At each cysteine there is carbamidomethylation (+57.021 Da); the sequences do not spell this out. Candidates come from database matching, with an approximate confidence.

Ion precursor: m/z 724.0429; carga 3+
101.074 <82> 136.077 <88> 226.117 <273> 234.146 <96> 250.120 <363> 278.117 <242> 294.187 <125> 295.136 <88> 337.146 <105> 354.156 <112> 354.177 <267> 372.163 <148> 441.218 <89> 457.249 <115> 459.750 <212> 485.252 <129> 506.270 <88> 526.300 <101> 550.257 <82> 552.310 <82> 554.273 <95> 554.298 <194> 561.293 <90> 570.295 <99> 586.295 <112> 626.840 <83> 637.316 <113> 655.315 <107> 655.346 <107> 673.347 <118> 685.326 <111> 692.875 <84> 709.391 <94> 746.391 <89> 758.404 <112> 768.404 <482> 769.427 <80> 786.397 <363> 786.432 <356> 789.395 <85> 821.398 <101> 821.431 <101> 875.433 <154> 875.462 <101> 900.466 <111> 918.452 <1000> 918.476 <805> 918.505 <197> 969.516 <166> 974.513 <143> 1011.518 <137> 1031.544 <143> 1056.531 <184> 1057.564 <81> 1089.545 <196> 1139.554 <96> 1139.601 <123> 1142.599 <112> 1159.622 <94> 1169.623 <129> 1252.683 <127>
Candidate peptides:
1) FSHLTSLPQQLPSQQLMSK (prob. 0.99)
Modifications: none | Monoisotopic mass: 2169.1252 Da | Error: -8.4 ppm | Share of listed intensity explained: 38% | Cleavages seen: 9 of 18 | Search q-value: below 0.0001 | Source protein: La-related protein 1 (LARP1, Q6PKG0) | Protein positions: 579-597 | Protein's organism: Homo sapiens | Order not fixed by the main ion series: F1-H3, S6-L7, P8-Q9, S13-M17, S18-K19
Ions assigned:
101.074 <82> [none] 136.077 <88> [none] 226.117 <273> [none] 234.146 <96> [y2] 250.120 <363> [none] 278.117 <242> [none] 294.187 <125> [none] 295.136 <88> [none] 337.146 <105> [none] 354.156 <112> [b3-H2O] 354.177 <267> [internal PQQ] 372.163 <148> [b3] 441.218 <89> [none] 457.249 <115> [none] 459.750 <212> [none] 485.252 <129> [b4] 506.270 <88> [b9^2] 526.300 <101> [none] 550.257 <82> [none] 552.310 <82> [none] 554.273 <95> [none] 554.298 <194> [internal PSQQL] 561.293 <90> [b10-H2O^2] 570.295 <99> [b10^2] 586.295 <112> [b5] 626.840 <83> [b11^2] 637.316 <113> [none] 655.315 <107> [b6-H2O] 655.346 <107> [none] 673.347 <118> [none] 685.326 <111> [none] 692.875 <84> [y12^2] 709.391 <94> [none] 746.391 <89> [none] 758.404 <112> [none] 768.404 <482> [b7-H2O] 769.427 <80> [none] 786.397 <363> [none] 786.432 <356> [none] 789.395 <85> [none] 821.398 <101> [none] 821.431 <101> [y7] 875.433 <154> [none] 875.462 <101> [none] 900.466 <111> [y8-H2O] 918.452 <1000> [none] 918.476 <805> [y8] 918.505 <197> [none] 969.516 <166> [none] 974.513 <143> [none] 1011.518 <137> [b9] 1031.544 <143> [y9] 1056.531 <184> [none] 1057.564 <81> [none] 1089.545 <196> [none] 1139.554 <96> [none] 1139.601 <123> [b10] 1142.599 <112> [y10-NH3] 1159.622 <94> [y10] 1169.623 <129> [none] 1252.683 <127> [b11]

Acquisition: Species: Homo sapiens. Recorded for this sample: material: induced pluripotent stem cells; strain: 32R1-P32. The sample was digested using trypsin. Analysis was carried out on TripleTOF 5600.